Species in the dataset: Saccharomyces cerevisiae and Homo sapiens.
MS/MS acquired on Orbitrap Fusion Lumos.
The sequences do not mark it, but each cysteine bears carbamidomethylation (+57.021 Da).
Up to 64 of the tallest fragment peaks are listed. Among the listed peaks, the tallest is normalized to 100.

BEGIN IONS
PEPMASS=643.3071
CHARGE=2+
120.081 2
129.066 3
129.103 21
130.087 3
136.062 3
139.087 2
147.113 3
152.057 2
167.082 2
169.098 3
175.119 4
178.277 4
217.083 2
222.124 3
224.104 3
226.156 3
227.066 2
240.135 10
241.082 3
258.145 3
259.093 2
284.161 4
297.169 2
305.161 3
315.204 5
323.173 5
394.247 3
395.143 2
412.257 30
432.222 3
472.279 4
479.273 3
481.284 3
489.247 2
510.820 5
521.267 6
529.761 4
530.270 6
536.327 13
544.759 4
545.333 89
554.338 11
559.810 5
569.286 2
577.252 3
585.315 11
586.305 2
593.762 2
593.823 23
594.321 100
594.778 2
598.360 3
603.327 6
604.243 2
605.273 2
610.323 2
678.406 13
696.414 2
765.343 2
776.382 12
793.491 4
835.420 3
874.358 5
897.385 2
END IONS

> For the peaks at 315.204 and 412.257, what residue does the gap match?
The residue matching the gap of 97.053 is proline (P), residue mass 97.053.

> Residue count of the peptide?
Number of residues: 11.

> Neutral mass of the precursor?
Computed: 1284.600 Da. Method: (m/z − 1.00728) × 2.

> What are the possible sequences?
S[+79.9663]ARLS[+79.9663]AKPPAK
Probability: 0.99

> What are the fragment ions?
129.103 [y1-H2O+], 130.087 [y1-NH3+], 147.113 [y1+], 297.169 [b3-H3PO4+], 315.204 [y3+], 394.247 [y4-H2O+], 395.143 [b3+], 412.257 [y4+], 510.820 [y10-H3PO4++], 521.267 [b10-H3PO4++], 559.810 [y10++], 577.252 [b5-H3PO4+], 594.321 [precursor-H3PO4++], 776.382 [b7-H3PO4+], 793.491 [y8-H3PO4+], 874.358 [b7+]